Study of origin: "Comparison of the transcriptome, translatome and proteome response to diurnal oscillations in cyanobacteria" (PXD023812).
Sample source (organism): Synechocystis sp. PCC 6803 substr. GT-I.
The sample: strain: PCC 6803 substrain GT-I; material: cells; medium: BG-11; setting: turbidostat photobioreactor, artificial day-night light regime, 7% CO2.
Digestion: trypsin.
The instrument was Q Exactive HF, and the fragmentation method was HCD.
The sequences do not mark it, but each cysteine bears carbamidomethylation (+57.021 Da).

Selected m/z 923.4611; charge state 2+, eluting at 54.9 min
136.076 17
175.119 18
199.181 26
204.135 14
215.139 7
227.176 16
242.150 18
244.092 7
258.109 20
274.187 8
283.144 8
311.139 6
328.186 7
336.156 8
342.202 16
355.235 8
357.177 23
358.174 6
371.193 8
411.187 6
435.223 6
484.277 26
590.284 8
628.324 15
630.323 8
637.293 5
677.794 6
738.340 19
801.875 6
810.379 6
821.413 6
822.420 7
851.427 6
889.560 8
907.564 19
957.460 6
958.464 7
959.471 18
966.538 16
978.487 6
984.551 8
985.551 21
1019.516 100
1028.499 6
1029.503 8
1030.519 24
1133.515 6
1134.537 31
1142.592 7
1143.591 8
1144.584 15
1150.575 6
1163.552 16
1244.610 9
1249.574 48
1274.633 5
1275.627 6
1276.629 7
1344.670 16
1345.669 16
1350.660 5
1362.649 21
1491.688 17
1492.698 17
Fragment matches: y9 = 1019.52, y11 = 1249.57, y10 = 1134.54, b4 = 484.28, a2 = 199.18, y12 = 1362.65, int(QE) = 258.11, y6 = 738.34, y1 = 175.12, int(IQ) = 242.15, y13 13C = 1492.70, y13 = 1491.69, b2 = 227.18, b3 = 355.24, int(IQE) = 371.19, int(LT) = 215.14, y7 = 851.43, y14^2+ = 810.38, y14-NH3^2+ = 801.88, b9-NH3 = 978.49, y5 = 637.29
Ranking:
1) LIQELDDPALTEAFDR: 0.99
Modifications: none
Precursor mass error: -4.3 ppm
Share of listed intensity explained: 49%
Bond coverage: 10 of 15
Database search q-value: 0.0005
Source protein: Slr6012 protein (slr6012, Q6YRT3)
Precursor neutral mass: 1844.908 Da